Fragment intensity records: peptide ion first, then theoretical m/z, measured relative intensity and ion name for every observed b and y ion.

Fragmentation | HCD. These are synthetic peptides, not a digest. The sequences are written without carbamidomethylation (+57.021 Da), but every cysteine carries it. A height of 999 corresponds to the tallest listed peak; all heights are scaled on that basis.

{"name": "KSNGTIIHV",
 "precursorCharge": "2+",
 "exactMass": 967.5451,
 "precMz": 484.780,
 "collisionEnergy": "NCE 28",
 "mz": [118.086,216.134,255.145,368.229,426.240,601.330,639.382,714.414,753.425,840.457,851.473],
 "I": [69,61,888,152,947,98,115,999,237,625,74],
 "ann": ["y1","b2","y2","y3","b8²⁺","b6","y6","b7","y7","y8","b8"]}

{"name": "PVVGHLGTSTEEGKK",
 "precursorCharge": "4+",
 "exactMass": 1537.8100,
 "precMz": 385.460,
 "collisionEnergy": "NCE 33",
 "mz": [147.113,166.618,197.128,231.140,245.642,275.208,295.661,296.197,302.184,330.695,332.229,346.185,353.218,381.219,389.701,396.207,415.214,424.735,440.225,448.237,461.272,468.735,490.277,525.277,590.314,593.807,603.361,604.301,622.318,660.383,671.852,691.362,761.430,778.394,848.462,879.442,936.463,1049.547],
 "I": [543,150,789,57,383,184,24,96,159,496,874,83,149,409,114,43,71,134,38,183,999,91,706,48,627,84,94,41,146,80,106,279,120,262,76,50,197,90],
 "ann": ["y1","y3²⁺","b2","y4²⁺","b5²⁺","y2","y5²⁺","b3","b6²⁺","b7²⁺","y3","y6²⁺","b4","b8²⁺","y7²⁺","y11³⁺","y12³⁺","b9²⁺","y8²⁺","y13³⁺","y4","y9²⁺","b5","y10²⁺","y5","y11²⁺","b6","b12²⁺","y12²⁺","b7","y13²⁺","y6","b8","y7","b9","y8","y9","y10"]}

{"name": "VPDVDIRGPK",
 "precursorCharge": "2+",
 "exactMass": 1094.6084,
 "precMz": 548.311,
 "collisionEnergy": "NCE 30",
 "mz": [147.113,197.128,285.690,301.187,312.155,392.737,411.224,450.251,457.288,498.777,526.251,570.372,685.399,784.468,795.436,852.457,899.495,996.547],
 "I": [31,38,3,15,46,65,10,43,14,999,18,79,73,65,5,5,143,64],
 "ann": ["y1","b2","y5²⁺","y3","b3","y7²⁺","b4","y8²⁺","y4","y9²⁺","b5","y5","y6","y7","b7","b8","y8","y9"]}